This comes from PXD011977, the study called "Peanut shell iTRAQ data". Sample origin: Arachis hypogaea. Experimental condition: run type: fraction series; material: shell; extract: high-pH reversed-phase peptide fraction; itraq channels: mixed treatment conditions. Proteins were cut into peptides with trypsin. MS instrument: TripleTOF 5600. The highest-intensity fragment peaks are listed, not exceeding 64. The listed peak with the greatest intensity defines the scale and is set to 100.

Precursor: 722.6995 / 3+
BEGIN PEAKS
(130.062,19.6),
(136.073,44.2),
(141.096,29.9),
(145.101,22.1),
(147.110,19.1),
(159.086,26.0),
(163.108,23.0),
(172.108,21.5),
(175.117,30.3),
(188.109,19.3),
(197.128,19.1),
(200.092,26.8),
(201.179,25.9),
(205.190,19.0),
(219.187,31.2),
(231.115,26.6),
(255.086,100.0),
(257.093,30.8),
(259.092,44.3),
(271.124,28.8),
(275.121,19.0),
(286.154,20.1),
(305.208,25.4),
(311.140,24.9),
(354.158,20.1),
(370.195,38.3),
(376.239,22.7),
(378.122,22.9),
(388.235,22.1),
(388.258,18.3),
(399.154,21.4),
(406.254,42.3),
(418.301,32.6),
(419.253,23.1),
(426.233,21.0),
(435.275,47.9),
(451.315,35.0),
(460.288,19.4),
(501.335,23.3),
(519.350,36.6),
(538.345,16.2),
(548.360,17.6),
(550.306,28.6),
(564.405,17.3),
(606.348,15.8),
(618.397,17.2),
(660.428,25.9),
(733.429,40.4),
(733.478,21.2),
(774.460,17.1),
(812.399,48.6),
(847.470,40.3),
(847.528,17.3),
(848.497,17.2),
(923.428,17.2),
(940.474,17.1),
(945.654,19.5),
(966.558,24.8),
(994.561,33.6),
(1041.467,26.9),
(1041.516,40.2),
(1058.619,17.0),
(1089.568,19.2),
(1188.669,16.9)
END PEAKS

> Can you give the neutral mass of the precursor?
With 1.00728 as the proton mass, (m/z − 1.00728) × 3 = 2165.077 Da.

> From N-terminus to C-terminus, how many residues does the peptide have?
It contains 15 residues.

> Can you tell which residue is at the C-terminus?
Arginine, i.e. R.

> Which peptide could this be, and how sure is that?
(+304.21)-TIVDNFMTQFDDIFR (99%)

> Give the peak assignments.
175.12 y_1, 406.25 b_1, 435.28 y_3, 501.34 b_2-H2O, 519.35 b_2, 550.31 y_4, 733.43 b_4, 812.40 y_6, 847.47 b_5, 923.43 y_7-NH3, 940.47 y_7, 966.56 a_6, 994.56 b_6, 1041.52 y_8

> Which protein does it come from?
Uncharacterized protein (Ahy_B06g080370, A0A444YHT1), residues 283 to 297; number of other genes with the same peptide: 1.

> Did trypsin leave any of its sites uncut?
The peptide contains none.

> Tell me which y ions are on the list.
y1, y3, y4, y6, y7 and y8.

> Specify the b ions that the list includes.
b1, b2, b4, b5 and b6.